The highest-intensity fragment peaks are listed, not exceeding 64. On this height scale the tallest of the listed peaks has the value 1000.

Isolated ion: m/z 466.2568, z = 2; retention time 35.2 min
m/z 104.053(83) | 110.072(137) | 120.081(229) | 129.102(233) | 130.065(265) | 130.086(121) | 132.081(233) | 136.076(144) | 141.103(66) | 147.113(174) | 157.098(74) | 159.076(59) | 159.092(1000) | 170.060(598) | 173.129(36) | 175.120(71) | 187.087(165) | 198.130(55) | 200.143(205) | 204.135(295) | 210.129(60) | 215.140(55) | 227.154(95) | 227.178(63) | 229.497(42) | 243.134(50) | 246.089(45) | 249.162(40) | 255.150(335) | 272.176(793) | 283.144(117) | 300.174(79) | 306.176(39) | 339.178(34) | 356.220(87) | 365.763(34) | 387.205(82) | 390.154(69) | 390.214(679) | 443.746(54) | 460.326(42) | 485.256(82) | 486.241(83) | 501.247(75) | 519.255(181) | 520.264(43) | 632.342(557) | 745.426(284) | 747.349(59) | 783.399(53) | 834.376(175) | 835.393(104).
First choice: WILEWGK
ID confidence: 98%
Mods: none
Elemental formula: C47H66N10O10
Explained intensity: 54%
Bond coverage: 6 of 6
Order taken from the database: none
Explained peaks: 129.102 y1-H2O | 130.086 y1-NH3 | 147.113 y1 | 159.092 imm(W) | 204.135 y2 | 215.140 int LE-CO | 227.178 int IL | 243.134 int LE | 272.176 a2 | 300.174 b2 | 356.220 int ILE | 390.214 y3 | 501.247 y4-H2O | 519.255 y4 | 632.342 y5 | 745.426 y6

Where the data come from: Conditions of this sample: organism: Plasmodium falciparum; strain: NF54; extract: streptavidin pull-down of biotinylated proteins; method: nanoLC-MS/MS Orbitrap Exploris 480 DDA positive mode. Cleavage enzyme: trypsin. The data were collected using HCD fragmentation.